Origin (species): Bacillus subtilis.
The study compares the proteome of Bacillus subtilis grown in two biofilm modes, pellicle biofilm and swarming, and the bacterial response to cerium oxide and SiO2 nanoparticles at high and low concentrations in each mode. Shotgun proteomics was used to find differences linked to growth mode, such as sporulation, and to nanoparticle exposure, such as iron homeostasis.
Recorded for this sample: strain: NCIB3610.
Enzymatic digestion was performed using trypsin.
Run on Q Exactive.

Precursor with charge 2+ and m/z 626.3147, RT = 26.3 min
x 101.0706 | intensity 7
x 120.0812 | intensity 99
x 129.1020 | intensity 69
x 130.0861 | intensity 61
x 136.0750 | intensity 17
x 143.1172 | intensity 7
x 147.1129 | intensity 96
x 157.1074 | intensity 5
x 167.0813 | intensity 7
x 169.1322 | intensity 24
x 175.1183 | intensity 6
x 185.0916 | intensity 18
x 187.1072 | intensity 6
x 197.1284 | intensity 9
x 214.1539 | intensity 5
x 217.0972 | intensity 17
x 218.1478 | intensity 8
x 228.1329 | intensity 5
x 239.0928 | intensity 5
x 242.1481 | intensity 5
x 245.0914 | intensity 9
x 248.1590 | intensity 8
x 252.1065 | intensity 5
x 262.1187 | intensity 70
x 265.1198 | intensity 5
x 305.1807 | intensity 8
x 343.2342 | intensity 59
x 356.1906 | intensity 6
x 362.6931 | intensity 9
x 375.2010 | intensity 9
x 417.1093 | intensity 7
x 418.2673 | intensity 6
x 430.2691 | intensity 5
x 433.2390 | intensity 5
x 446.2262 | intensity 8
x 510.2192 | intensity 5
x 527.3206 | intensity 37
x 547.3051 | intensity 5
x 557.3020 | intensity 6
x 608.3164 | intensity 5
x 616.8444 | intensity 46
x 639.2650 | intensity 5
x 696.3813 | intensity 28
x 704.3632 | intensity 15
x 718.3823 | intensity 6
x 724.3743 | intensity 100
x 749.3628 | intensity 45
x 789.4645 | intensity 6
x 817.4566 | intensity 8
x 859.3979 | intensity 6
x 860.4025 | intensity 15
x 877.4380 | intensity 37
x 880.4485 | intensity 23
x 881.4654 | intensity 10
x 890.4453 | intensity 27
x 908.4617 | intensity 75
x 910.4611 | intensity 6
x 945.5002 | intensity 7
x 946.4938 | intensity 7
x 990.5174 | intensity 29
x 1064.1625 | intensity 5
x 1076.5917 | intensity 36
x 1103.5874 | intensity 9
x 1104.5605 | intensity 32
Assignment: FNLQSDESIAK (0.99)
PTMs: none
Chemical formula: C54H86N14O20
Monoisotopic mass: 1250.6143 Da
Matched intensity: 45%
Cleavages seen: 8 of 10
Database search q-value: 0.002
From protein: Bacillopeptidase F (bpr, P16397)
Neutral mass: 1250.615 Da
Order taken from the database: S5-D6, S8-I9
Labelled peaks:
imm F	120.0812
y1	147.1129
b2	262.1187
y1-H2O	129.1020
y1-NH3	130.0861
y7	749.3628
y8	877.4380
y10	1104.5605
y9	990.5174
y8-NH3	860.4025
b3	375.2010
b2-NH3	245.0914
y2	218.1478
imm Q	101.0706
y4	418.2673
int. NLQ	356.1906
y5	547.3051